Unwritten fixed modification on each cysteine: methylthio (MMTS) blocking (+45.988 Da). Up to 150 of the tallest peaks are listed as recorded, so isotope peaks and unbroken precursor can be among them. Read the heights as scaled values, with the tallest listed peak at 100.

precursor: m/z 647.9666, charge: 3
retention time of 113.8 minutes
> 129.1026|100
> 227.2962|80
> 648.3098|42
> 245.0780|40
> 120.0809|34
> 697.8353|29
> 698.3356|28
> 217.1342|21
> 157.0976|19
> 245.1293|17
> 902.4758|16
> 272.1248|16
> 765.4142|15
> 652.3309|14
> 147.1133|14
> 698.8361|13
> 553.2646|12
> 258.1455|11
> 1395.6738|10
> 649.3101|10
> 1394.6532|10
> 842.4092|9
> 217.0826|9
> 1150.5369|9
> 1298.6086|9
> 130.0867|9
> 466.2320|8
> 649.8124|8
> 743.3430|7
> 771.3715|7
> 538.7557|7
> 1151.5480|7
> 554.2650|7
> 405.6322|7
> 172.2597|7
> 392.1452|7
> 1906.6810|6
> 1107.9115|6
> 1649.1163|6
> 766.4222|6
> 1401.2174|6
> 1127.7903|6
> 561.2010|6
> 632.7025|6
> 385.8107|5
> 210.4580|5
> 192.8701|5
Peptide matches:
#1 GVDEFPFCVHLVSW(+3.99)EK [0.90]
Monoisotopic mass: 1940.8801 Da; Error: -1.1 ppm; Matched intensity: 66%; Backbone bonds with an ion: 11 of 15; Order taken from the database: G1-V2, P6-F7, C8-V9, W14-E15
Assignments: 147.1133: y1 +K, 466.2320: y3 +W(+3.99)E, 553.2646: y4 +S, 652.3309: y5 +V, 765.4142: y6 +L, 902.4758: y7 +H, 1150.5369: y9 +CV, 1394.6532: y11 +PF, 697.8353: y11^2, 771.3715: y12^2 +F, 157.0976: b2 +GV, 272.1248: b3 +D, 130.0867: y1-NH3, 258.1455: y2-H2O, 129.1026: a2, 217.0826: int DE-CO, 217.1342: int FP-CO, 245.0780: int DE, 245.1293: int FP, 392.1452: int DEF, 743.3430: int PFCVHL, 120.0809: immonium F, 554.2650: y4 M+1, 698.3356: y11^2 M+1, 698.8361: y11^2 M+2, 766.4222: y6 M+1, 1151.5480: y9 M+1

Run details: Species: Arabidopsis thaliana. Sample details: strain: Col-0; material: seedlings, 7-day-old; extract: streptavidin pull-down of biotinylated proteins, on-bead trypsin digest. Digestion was done with trypsin. The instrument was Orbitrap Exploris 480, and the fragmentation method was HCD.